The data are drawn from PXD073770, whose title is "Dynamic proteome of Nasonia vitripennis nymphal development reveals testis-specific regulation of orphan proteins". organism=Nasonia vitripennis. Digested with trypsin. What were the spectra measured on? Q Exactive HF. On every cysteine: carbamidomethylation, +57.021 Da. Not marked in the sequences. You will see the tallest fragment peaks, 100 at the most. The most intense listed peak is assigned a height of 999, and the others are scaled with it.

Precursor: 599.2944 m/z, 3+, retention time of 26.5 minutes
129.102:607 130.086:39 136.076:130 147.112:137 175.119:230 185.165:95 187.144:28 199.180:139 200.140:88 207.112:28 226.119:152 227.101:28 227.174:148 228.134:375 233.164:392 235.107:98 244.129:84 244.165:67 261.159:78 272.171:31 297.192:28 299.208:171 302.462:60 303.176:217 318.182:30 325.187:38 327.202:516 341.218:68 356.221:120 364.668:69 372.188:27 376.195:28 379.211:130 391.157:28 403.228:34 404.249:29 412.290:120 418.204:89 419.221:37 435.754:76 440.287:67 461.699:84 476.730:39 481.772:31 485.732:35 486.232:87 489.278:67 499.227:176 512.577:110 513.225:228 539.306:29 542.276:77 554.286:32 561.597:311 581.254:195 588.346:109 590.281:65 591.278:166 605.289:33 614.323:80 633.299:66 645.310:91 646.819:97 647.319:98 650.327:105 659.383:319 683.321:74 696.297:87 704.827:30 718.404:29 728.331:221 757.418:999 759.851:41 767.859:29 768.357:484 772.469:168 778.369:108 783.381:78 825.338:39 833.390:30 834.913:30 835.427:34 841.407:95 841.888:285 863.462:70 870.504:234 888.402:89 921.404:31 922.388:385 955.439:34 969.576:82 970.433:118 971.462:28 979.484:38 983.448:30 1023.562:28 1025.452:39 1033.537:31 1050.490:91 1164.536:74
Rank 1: IFGADKNKPEDYN(deam)GAR
Assignment confidence: 99%
Next best: none found
Molecular formula: C78H118N22O27
Matched intensity: 31%
Cleavages seen: 12 of 15
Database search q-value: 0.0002
Organism: Nasonia vitripennis
Assigned peaks: y1 +R (175.12); y3 +GA (303.18); y4 +N(deam) (418.20); y6 +DY (696.30); y7 +E (825.34); y8 +P (922.39); y8++ (461.70); y9 +K (1050.49); y10 +N (1164.54); y11++ +K (646.82); y14++ +GAD (768.36); y14+++ (512.58); y15++ +F (841.89); y15+++ (561.60); b2 +IF (261.16); b3 +G (318.18); y14-NH3++ (759.85); y15-NH3++ (833.39); b5-H2O (486.23); b6-H2O (614.32); b10-NH3++ (542.28); a2 (233.16); internal GADK (372.19); immonium Y (136.08); y11++ isotope (647.32)